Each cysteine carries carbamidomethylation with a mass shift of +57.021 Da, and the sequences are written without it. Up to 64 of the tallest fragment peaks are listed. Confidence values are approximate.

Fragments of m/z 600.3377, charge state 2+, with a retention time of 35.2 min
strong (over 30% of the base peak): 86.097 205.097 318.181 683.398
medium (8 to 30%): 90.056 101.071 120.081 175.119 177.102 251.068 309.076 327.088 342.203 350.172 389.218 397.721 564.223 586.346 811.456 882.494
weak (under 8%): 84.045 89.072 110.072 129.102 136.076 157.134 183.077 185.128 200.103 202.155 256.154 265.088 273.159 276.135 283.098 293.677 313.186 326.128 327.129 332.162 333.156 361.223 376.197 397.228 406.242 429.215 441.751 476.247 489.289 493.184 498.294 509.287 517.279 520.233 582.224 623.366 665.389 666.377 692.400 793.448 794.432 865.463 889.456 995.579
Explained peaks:
84.05 → imm(Q-NH3)
86.10 → imm(L/I)
101.07 → imm(Q)
120.08 → imm(F)
157.13 → LA-CO internal
175.12 → y1
177.10 → a2
185.13 → LA internal
200.10 → AQ internal
205.10 → b2
313.19 → LAQ internal
318.18 → b3
342.20 → y5++
361.22 → a4
389.22 → b4
397.72 → y6-NH3++
441.75 → y7++
489.29 → y3
498.29 → y8++
509.29 → PPWK internal
517.28 → b5
586.35 → y4
666.38 → y5-NH3
683.40 → y5
794.43 → y6-NH3
811.46 → y6
865.46 → y7-NH3
882.49 → y7
995.58 → y8
Top candidate: GFLAQPPWKR
How sure: secure
Modified residues: none
Monoisotopic mass: 1198.6611 Da
Mass error: -0.2 ppm
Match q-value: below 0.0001
Organism: Myxococcus xanthus
Neutral mass: 1198.661 Da
Order not shown by the fragments: G1-F2, W8-K9

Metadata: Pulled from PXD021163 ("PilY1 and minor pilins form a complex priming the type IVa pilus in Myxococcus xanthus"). The sample under study is from Myxococcus xanthus DK 1622. Sample details: strain: DK1622 derivative. Protease for the digest: trypsin. The data come from Q Exactive.